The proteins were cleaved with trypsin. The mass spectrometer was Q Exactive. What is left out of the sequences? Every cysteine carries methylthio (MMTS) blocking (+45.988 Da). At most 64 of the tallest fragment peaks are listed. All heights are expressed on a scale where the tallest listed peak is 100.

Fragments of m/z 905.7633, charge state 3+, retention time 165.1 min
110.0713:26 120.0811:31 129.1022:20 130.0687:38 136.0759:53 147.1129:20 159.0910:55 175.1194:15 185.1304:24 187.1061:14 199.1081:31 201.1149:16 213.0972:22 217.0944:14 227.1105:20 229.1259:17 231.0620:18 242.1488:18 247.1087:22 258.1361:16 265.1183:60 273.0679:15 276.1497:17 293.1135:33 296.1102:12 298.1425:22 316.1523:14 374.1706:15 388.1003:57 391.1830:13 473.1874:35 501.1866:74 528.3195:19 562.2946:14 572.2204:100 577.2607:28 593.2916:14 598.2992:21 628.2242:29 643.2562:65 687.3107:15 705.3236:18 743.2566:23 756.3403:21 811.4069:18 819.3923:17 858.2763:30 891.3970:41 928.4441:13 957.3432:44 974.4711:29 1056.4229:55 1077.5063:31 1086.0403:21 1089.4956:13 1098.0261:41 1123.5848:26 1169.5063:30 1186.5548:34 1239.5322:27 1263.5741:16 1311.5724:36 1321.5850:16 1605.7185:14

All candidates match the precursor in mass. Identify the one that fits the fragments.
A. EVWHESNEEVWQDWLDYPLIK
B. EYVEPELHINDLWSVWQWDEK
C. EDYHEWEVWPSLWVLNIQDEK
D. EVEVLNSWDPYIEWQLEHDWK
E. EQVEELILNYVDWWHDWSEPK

B, that is, EYVEPELHINDLWSVWQWDEK. b and y ion matches: 3 for A, 11 for B, 3 for C, 1 for D and 2 for E.

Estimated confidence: high, 99%
Peak assignments: y1 147.1129 | y3 391.1830 | y4 577.2607 | y5 705.3236 | y6 891.3970 | y8 1077.5063 | y9 1263.5741 | y12 1605.7185 | y14²⁺ 928.4441 | y17²⁺ 1098.0261 | b2 293.1135 | y1-H2O 129.1022 | y2-NH3²⁺ 130.0687 | y5-H2O 687.3107 | b3-H2O 374.1706 | b11-H2O 1321.5850 | a2 265.1183 | imm H 110.0713 | imm Y 136.0759 | imm W 159.0910